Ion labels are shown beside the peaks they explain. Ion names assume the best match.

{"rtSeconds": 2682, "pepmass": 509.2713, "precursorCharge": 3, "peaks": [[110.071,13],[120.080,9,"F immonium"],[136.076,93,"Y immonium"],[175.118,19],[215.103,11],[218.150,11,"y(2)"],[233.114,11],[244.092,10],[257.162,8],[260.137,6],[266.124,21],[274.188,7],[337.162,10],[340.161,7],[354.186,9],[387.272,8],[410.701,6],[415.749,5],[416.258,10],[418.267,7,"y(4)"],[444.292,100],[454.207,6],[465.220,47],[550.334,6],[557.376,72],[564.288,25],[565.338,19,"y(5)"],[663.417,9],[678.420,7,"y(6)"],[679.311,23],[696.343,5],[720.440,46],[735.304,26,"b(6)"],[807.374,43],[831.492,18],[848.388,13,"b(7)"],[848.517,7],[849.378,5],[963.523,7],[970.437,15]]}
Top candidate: YNREGDLLFTVAK
ID confidence: 0.90
Modifications: none; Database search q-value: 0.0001

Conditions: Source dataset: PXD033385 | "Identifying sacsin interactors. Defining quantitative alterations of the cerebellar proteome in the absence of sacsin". Organisms in this study: Homo sapiens and Mus musculus. Recorded for this sample: strain: C57BL/6; material: cerebellum; genotype: wild type; extract: whole tissue lysate (8 M urea); method: Orbitrap Exploris 480. Proteins were cut into peptides with trypsin. Note that fragmentation was by HCD.